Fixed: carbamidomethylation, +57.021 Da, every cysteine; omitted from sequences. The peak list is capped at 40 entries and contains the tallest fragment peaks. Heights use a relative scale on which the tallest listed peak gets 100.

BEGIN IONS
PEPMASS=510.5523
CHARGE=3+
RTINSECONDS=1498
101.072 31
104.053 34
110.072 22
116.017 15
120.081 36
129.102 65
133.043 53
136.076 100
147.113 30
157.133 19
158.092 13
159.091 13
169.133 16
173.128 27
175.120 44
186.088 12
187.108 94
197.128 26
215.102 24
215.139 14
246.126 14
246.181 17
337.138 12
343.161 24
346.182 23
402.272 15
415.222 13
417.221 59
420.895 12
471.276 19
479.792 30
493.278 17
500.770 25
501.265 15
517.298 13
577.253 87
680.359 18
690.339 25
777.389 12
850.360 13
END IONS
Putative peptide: DVQYSSCLCANGR
How sure: very strong
Other candidates: none close
Calculated monoisotopic mass: 1528.6399 Da
Bond coverage: 8 of 12
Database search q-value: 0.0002
Peak annotations:
| m/z | ion |
|---|---|
| 175.120 | y(1) |
| 346.182 | y(3) |
| 417.221 | y(4) |
| 577.253 | y(5) |
| 690.339 | y(6) |
| 850.360 | y(7) |
| 215.102 | b(2) |
| 343.161 | b(3) |
| 158.092 | y(1)-17 |
| 187.108 | a(2) |
| 186.088 | int(AN) |
| 101.072 | imm(Q) |
| 133.043 | imm(C(cam)) |
| 136.076 | imm(Y) |

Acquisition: Material from Salmo salar was analysed. The digestion used trypsin. The spectra come from Q Exactive, and fragmentation was by HCD.